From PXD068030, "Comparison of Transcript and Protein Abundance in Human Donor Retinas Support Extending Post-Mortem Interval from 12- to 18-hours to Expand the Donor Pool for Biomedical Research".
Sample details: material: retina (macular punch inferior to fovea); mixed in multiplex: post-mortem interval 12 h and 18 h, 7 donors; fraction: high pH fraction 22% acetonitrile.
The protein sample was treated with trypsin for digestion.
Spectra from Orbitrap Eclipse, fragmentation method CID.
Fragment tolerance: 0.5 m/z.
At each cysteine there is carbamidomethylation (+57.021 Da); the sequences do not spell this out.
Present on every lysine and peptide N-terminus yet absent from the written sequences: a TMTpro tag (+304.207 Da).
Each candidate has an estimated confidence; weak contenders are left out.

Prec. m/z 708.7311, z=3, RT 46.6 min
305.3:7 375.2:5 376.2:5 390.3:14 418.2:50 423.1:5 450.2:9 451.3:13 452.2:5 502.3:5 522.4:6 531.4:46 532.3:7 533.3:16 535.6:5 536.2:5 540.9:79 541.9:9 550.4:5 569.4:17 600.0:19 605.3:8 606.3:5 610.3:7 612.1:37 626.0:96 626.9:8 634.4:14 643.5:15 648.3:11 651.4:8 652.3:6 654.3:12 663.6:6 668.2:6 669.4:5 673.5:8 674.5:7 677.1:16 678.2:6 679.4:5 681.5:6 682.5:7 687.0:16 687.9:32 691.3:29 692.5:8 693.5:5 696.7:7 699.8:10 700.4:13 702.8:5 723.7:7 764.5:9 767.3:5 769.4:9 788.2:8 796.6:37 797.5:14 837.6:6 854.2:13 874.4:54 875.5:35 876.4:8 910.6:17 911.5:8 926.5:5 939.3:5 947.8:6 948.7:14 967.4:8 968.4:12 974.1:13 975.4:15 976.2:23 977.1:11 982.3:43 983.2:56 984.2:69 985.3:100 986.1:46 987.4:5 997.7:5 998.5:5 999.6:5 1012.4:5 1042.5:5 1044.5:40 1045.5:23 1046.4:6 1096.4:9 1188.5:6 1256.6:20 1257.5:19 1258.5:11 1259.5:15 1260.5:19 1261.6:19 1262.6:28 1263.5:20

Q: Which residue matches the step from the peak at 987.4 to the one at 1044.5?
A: A gap of 57.1 fits glycine (G), residue mass 57.0.

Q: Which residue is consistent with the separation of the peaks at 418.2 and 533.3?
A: Gap 115.1: aspartate (D), residue mass 115.0.

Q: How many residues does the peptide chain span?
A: 14 amino acid residues.

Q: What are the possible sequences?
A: LDKDGIPVSSEAER
Probability: 0.99

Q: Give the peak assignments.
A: 375.2 is y3; 390.3 is a1; 418.2 is b1; 531.4 is y12+++; 533.3 is b2; 540.9 is b4++; 569.4 is b5++; 626.0 is b6++; 796.6 is y12++; 854.2 is y13++; 874.4 is y8; 948.7 is b3-NH3; 975.4 is b13++; 987.4 is y9; 1044.5 is y10; 1045.5 is y10 13C

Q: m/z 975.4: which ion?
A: Ion: b13++. m/z: 975.4. Corresponds to the first 13 residues (LDKDGIPVSSEAE), charge 2+.

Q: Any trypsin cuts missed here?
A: 1, C-terminal to K3.

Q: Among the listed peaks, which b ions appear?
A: b1, b2, b4, b5, b6 and b13.